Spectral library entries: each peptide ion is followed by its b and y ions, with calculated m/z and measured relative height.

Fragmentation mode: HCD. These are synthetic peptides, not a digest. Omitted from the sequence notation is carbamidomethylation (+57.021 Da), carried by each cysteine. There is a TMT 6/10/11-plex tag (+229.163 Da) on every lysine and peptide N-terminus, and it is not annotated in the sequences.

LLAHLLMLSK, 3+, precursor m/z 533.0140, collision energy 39
332.72 (999) [b4(2+)]
343.25 (30) [b1]
376.28 (140) [y1]
389.26 (470) [b5(2+)]
445.80 (200) [b6(2+)]
456.34 (70) [b2]
463.31 (380) [y2]
511.33 (20) [b7(2+)]
527.38 (589) [b3]
576.39 (320) [y3]
664.43 (270) [b4]
707.43 (350) [y4]
777.52 (30) [b5]
820.52 (170) [y5]
890.60 (10) [b6]
933.60 (30) [y6]

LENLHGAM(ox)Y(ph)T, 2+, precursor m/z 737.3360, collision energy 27
343.25 (40) [b1]
363.10 (20) [y2]
418.75 (20) [b5(2+)]
447.26 (60) [b6(2+)]
472.30 (60) [b2]
482.77 (200) [b7(2+)]
510.13 (310) [y3]
556.29 (739) [b8(2+)]
581.17 (100) [y4]
586.34 (70) [b3]
638.19 (290) [y5]
677.81 (999) [b9(2+)]
699.42 (250) [b4]
775.25 (140) [y6]
836.48 (480) [b5]
888.33 (30) [y7]
893.50 (110) [b6]
964.54 (190) [b7]
1002.38 (30) [y8]

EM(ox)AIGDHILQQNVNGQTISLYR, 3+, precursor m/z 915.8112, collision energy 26
175.12 (100) [y1]
338.18 (90) [y2]
359.21 (40) [b1]
451.27 (30) [y3]
500.24 (999) [b7(2+)]
538.30 (220) [y4]
556.78 (559) [b8(2+)]
613.33 (370) [b9(2+)]
651.38 (50) [y5]
677.36 (340) [b10(2+)]
690.37 (40) [b4]
741.38 (260) [b11(2+)]
752.43 (130) [y6]
798.41 (290) [b12(2+)]
817.44 (30) [y14(2+)]
847.94 (220) [b13(2+)]
862.42 (180) [b6]
873.98 (20) [y15(2+)]
880.49 (20) [y7]
904.96 (50) [b14(2+)]
933.47 (20) [b15(2+)]
937.51 (150) [y8]
942.51 (60) [y16(2+)]
997.50 (40) [b16(2+)]
999.48 (120) [b7]
1048.03 (20) [b17(2+)]
1051.55 (360) [y9]
1112.56 (60) [b8]
1150.62 (120) [y10]
1225.64 (30) [b9]
1264.66 (150) [y11]
1392.72 (110) [y12]
1520.78 (90) [y13]
1633.87 (50) [y14]

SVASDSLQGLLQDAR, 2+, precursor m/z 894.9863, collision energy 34
175.12 (150) [y1]
246.16 (999) [y2]
317.20 (250) [b1]
361.18 (50) [y3]
416.27 (250) [b2]
487.31 (150) [b3]
574.34 (50) [b4]
689.37 (400) [b5]
772.43 (100) [y7]
776.40 (100) [b6]
889.48 (100) [b7]
1017.54 (100) [b8]
1074.56 (100) [b9]
1100.61 (200) [y10]
1187.65 (50) [b10]
1302.66 (50) [y12]
1373.70 (100) [y13]
1543.82 (50) [b13]

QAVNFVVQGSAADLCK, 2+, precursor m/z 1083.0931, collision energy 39
358.23 (939) [b1]
376.28 (400) [y1]
429.27 (999) [b2]
528.33 (579) [b3]
536.31 (410) [y2]
642.38 (809) [b4]
649.39 (559) [y3]
764.42 (170) [y4]
789.45 (609) [b5]
835.45 (120) [y5]
888.51 (390) [b6]
906.49 (90) [y6]
987.58 (160) [b7]
993.52 (60) [y7]
1050.55 (220) [y8]
1115.64 (50) [b8]
1178.60 (80) [y9]
1259.69 (20) [b10]
1277.67 (90) [y10]
1376.74 (30) [y11]

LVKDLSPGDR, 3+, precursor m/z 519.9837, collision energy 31
175.12 (739) [y1]
343.25 (90) [b1]
400.29 (40) [b3(2+)]
442.32 (40) [b2]
444.22 (90) [y4]
457.81 (829) [b4(2+)]
531.25 (60) [y5]
557.87 (480) [b6(2+)]
558.81 (30) [y8(2+)]
608.35 (150) [y9(2+)]
634.90 (70) [b8(2+)]
644.34 (380) [y6]
692.42 (999) [b9(2+)]
759.36 (30) [y7]
1114.72 (10) [b6]

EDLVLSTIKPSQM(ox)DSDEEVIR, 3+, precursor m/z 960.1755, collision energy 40
175.12 (430) [y1]
288.20 (80) [y2]
359.21 (230) [b1]
387.27 (190) [y3]
474.24 (999) [b2]
516.31 (180) [y4]
587.32 (629) [b3]
645.36 (500) [y5]
686.39 (719) [b4]
729.45 (390) [b9(2+)]
760.38 (50) [y6]
799.48 (370) [b5]
821.49 (80) [b11(2+)]
847.42 (509) [y7]
885.52 (50) [b12(2+)]
886.51 (210) [b6]
962.44 (110) [y8]
987.56 (150) [b7]
1100.64 (90) [b8]
1457.90 (30) [b9]

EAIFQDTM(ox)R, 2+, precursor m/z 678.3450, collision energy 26
175.12 (180) [y1]
359.21 (649) [b1]
423.20 (480) [y3]
430.25 (180) [b2]
538.23 (30) [y4]
543.33 (320) [b3]
690.40 (160) [b4]
813.36 (70) [y6]
818.46 (130) [b5]
926.44 (40) [y7]
933.49 (999) [b6]
997.48 (100) [y8]
1034.54 (100) [b7]
1181.57 (60) [b8]